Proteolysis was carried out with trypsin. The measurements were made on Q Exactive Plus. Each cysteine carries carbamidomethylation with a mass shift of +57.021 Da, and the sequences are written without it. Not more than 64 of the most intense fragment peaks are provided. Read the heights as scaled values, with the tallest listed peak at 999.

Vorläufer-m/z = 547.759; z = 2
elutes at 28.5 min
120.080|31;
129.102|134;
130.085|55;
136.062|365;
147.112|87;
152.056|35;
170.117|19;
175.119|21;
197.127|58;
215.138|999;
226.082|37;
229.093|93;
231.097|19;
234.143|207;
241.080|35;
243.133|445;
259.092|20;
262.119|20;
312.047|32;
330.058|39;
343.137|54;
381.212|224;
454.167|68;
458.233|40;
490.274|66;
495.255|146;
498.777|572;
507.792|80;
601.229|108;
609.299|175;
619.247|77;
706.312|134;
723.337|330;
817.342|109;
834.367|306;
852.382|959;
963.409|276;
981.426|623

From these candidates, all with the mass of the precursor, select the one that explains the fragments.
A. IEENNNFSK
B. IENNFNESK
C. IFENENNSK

The answer is A. The counts of b and y ions that match are 9 for A, 5 for B and 4 for C.

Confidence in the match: high, 85%
Lower-ranked matches: LEENNNFSK [very low, 15%]
What each peak is for the leading candidate: 120.08 (imm. F) | 129.10 (y1-H2O) | 130.09 (y1-NH3) | 147.11 (y1) | 215.14 (a2) | 229.09 (internal NN) | 231.10 (internal EE-CO) | 234.14 (y2) | 241.08 (internal EE-H2O) | 243.13 (b2) | 259.09 (internal EE) | 262.12 (internal NF) | 343.14 (internal NNN) | 381.21 (y3) | 495.26 (y4) | 609.30 (y5) | 706.31 (y6-NH3) | 723.34 (y6) | 834.37 (y7-H2O) | 852.38 (y7) | 963.41 (y8-H2O) | 981.43 (y8)